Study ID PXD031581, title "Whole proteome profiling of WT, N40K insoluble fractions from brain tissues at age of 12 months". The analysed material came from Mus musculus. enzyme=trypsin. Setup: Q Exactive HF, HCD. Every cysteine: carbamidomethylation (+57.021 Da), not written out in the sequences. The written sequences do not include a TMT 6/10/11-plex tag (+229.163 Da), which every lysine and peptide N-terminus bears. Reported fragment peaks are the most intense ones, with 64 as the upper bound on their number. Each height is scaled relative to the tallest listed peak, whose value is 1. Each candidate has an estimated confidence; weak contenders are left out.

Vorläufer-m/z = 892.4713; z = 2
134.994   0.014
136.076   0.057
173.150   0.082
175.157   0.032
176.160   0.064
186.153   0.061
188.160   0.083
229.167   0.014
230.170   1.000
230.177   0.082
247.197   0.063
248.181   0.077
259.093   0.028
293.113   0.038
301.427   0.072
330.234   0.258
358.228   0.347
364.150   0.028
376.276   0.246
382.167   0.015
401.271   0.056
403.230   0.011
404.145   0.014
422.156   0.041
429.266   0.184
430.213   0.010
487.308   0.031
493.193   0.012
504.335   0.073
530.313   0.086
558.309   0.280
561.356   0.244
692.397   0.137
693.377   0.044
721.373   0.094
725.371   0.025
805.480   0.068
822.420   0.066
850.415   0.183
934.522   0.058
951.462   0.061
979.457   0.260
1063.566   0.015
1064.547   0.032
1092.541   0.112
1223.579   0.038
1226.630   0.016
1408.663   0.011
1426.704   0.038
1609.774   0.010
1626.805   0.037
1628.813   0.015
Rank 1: QAEYEELMGQK
Match probability: 0.99
Modifications: only the fixed ones; Error: +3.0 ppm; Matched intensity: 85%; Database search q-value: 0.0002; Source protein: GRIP1-associated protein 1 (Gripap1, Q8VD04); Position in protein: 339-349; Taxon: Mus musculus; Neutral mass: 1782.928 Da
Fragment matches: y1 +K at 376.28; y2 +Q at 504.34; y3 +G at 561.36; y4 +M at 692.40; y5 +L at 805.48; y6 +E at 934.52; y7 +E at 1063.57; y8 +Y at 1226.63; y10 +AE at 1426.70; b1 +Q at 358.23; b2 +A at 429.27; b3 +E at 558.31; b4 +Y at 721.37; b5 +E at 850.42; b6 +E at 979.46; b7 +L at 1092.54; b8 +M at 1223.58; b10 +GQ at 1408.66; y2-NH3 at 487.31; a1 at 330.23; a2 at 401.27; a3 at 530.31; a4 at 693.38; a5 at 822.42; a6 at 951.46; a7 at 1064.55; internal EE at 259.09; internal EY at 293.11; internal AEY at 364.15; internal EYE-H2O at 404.15; internal EYE at 422.16; internal LMGQ at 430.21; internal AEYE at 493.19; immonium Y at 136.08; intact tag at 230.17